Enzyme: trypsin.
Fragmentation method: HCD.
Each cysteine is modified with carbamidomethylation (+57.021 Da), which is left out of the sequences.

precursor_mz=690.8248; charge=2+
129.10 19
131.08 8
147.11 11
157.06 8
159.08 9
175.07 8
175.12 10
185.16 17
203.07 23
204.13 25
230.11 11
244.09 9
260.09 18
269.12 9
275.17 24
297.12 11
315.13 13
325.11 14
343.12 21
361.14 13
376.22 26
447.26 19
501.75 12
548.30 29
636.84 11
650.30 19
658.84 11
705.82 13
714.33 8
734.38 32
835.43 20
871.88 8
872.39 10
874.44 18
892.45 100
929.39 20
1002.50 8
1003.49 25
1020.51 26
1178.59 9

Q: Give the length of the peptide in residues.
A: 14 residues.

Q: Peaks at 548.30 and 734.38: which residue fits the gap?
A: The gap equals 186.08 and corresponds to tryptophan (W), which has a residue mass of 186.08.

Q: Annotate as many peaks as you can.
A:
892.45,y9
734.38,y7
548.30,y6
376.22,y4
1020.51,y10
204.13,y2
1003.49,y10-NH3
275.17,y3
203.07,b2
343.12,b4-H2O
835.43,y8
129.10,y1-H2O
447.26,y5
260.09,b3
874.44,y9-H2O
361.14,b4
501.75,y10-H2O++
230.11,internal TQ
147.11,y1
159.08,internal GT
1178.59,y12
131.08,internal GT-CO
175.07,a2
1002.50,y10-H2O

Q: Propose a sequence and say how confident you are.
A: SDGTQGTWTATAGK
How sure: 99%